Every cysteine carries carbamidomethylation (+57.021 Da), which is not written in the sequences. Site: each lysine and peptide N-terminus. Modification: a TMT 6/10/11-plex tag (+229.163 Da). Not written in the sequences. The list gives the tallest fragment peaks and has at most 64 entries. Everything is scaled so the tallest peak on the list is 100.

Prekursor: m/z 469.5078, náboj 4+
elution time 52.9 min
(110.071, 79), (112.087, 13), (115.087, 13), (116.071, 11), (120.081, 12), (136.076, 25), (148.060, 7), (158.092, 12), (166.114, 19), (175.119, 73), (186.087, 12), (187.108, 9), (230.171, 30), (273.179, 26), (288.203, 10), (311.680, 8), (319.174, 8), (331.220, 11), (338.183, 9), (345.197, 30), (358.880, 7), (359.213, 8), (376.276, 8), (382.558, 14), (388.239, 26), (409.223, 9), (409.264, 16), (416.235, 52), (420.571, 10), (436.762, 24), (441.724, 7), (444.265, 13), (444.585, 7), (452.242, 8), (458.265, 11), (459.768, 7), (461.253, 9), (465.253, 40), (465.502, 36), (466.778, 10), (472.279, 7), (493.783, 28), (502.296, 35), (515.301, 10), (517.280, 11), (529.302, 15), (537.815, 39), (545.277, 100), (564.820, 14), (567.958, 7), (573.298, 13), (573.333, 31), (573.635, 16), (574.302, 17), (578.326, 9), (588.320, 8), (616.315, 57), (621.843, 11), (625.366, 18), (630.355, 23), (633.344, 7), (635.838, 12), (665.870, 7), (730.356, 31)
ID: DAEANAAADKERR
Est. probability: 0.99
PTMs: only the fixed ones
Formula: C71[13C]8H133N23[15N]2O27
Error: +0.5 ppm
Explained intensity: 68%
Bond coverage: 11 of 12
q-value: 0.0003
Order not shown by the fragments: K10-E11
Labelled peaks: 545.28 = b3; 175.12 = y1; 616.32 = b4; 416.24 = b2; 465.25 = precursor-17^4; 537.82 = y7^2; 465.50 = precursor-17^4 13C; 502.30 = y6^2; 730.36 = b5; 573.33 = y8^2; 345.20 = b1; 230.17 = whole tag; 493.78 = y6-17^2; 388.24 = a2; 273.18 = y4^3; 630.36 = y9^2; 166.11 = y2^2; 409.26 = y4^2; 529.30 = y7-17^2; 382.56 = y8^3; 564.82 = y8-17^2; 112.09 = immonium R-17; 158.09 = y1-17; 186.09 = internal-AN; 621.84 = y9-17^2; 517.28 = a3; 331.22 = y2; 458.27 = y5-17^2; 420.57 = y9^3; 466.78 = y5^2; 359.21 = y7^3 13C; 588.32 = a4; 358.88 = y7^3; 665.87 = y10^2

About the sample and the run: Material from Synechococcus elongatus PCC 7942 = FACHB-805 was analysed. Protease: trypsin. Fragment spectra were generated by HCD and measured on Orbitrap Fusion Lumos.